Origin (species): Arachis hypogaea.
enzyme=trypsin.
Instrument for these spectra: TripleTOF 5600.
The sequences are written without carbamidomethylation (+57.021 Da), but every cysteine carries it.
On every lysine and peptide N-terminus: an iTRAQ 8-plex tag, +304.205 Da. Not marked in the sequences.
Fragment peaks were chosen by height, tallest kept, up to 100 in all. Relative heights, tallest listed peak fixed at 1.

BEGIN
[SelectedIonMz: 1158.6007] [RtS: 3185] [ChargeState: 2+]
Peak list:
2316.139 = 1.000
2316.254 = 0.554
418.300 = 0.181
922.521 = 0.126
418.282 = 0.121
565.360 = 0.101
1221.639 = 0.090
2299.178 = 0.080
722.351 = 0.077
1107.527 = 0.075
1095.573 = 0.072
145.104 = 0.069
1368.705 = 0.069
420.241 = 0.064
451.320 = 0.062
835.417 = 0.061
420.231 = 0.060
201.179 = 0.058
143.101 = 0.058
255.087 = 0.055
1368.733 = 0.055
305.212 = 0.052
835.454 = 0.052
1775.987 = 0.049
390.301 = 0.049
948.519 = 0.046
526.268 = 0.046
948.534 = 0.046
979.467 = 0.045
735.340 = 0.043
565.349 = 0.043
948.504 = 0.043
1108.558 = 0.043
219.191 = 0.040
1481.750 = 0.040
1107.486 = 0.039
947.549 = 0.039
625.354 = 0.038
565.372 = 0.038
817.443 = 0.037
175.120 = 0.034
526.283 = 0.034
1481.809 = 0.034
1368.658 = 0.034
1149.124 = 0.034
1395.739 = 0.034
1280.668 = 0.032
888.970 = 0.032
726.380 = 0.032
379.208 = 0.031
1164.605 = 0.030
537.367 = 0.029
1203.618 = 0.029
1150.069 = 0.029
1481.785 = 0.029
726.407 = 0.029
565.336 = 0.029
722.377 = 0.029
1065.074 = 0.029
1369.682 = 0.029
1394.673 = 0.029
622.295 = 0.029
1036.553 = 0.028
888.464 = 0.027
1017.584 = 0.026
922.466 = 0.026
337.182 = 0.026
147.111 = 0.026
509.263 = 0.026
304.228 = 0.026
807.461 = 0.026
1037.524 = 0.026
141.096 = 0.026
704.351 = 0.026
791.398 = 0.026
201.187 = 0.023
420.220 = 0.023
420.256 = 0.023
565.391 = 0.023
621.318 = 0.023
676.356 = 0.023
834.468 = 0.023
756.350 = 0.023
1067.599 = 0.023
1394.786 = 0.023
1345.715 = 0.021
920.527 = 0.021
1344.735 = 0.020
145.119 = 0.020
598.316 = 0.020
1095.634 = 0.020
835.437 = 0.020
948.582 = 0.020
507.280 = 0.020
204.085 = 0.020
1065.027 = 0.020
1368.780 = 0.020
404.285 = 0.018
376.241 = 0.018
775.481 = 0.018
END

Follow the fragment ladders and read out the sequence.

Charge 2+ and m/z 1158.6007 put the neutral mass of the precursor at 2315.187 Da.

y fragments, read from the C-terminus, starting with one water and one proton (19.018):
y1 175.120: +156.102 = R
y3 379.208: +204.088 = a gap consistent with F + G
y4 526.283: +147.075 = F
y5 625.354: +99.071 = V
y(n) 922.521: +297.167 = residues left unassigned
y(n) 1036.553: +114.032 = N
y(n) 1164.605: +128.052 = Q
y(n) 1221.639: +57.034 = G
y(n) 1368.705: +147.066 = F
y(n) 1481.785: +113.080 = L/I
MH+ minus the last y ion: 834.41 = residues left unassigned

b ladder (N-terminus first), start = proton (1.007):
b1 420.241: +419.234 = D with the terminal +304.21
b2 507.280: +87.039 = S
b3 621.318: +114.038 = N
b4 722.351: +101.033 = T
b5 835.454: +113.103 = L/I
b6 948.534: +113.080 = L/I
b(n) 1280.668: +332.134 = residues left unassigned

Combined: DSNTLLFGQN<297.167>VF<204.088>R. These steps give only the mass of each gap. Read L as L or I.

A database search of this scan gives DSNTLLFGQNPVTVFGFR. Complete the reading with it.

PVT accounts for the 297.167 gap (calc. 297.169).
GF accounts for the 204.088 gap (calc. 204.090).
Whole peptide: calculated 2315.222 Da, measured 2315.187.

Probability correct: 0.99
Interpreted peaks: 175.120 = y1, 379.208 = y3, 526.283 = y4, 625.354 = y5, 726.380 = y6, 922.521 = y8, 1036.553 = y9, 1164.605 = y10, 1221.639 = y11, 1368.705 = y12, 1481.785 = y13, 420.241 = b1, 507.280 = b2, 621.318 = b3, 722.351 = b4, 835.454 = b5, 948.534 = b6, 1280.668 = b9, 807.461 = y7-H2O, 1203.618 = y11-H2O, 676.356 = y12-NH3^2+, 704.351 = b4-H2O, 817.443 = b5-H2O, 305.212 = intact tag